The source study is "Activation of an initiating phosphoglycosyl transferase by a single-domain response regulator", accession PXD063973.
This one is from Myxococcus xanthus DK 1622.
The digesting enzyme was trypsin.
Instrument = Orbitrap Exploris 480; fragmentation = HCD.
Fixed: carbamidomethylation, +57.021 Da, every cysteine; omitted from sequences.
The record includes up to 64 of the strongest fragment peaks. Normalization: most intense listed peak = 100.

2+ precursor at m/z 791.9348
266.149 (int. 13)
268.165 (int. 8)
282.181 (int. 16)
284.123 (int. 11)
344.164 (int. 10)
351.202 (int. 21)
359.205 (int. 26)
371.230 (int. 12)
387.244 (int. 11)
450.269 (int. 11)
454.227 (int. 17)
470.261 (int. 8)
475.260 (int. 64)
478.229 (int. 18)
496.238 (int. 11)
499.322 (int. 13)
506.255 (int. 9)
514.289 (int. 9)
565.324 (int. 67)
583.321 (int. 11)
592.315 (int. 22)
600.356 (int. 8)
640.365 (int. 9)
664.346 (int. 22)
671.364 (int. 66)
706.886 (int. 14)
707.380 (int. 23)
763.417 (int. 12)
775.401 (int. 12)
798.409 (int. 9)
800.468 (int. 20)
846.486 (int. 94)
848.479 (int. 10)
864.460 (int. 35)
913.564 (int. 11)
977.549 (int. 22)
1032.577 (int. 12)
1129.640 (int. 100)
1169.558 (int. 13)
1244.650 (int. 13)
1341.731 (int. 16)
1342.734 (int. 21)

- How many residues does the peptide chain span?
  It contains 15 residues.

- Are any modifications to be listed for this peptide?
  None to report.

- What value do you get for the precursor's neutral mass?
  1581.855 Da, i.e. (m/z − 1.00728) × 2.

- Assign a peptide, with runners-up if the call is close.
    LGAPDPSVPLWVFGK [confident]

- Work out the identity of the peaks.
  284.123 (int APD); 351.202 (y3); 450.269 (y4); 454.227 (b5); 496.238 (int PDPSV); 565.324 (y10^2+); 671.364 (y12^2+); 706.886 (y13^2+); 846.486 (y7); 1032.577 (y9); 1129.640 (y10); 1244.650 (y11); 1341.731 (y12); 1342.734 (y12 isotope)

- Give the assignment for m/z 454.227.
  The peak at m/z 454.227 is assigned to b5, which represents the first 5 residues (LGAPD), charge 1+.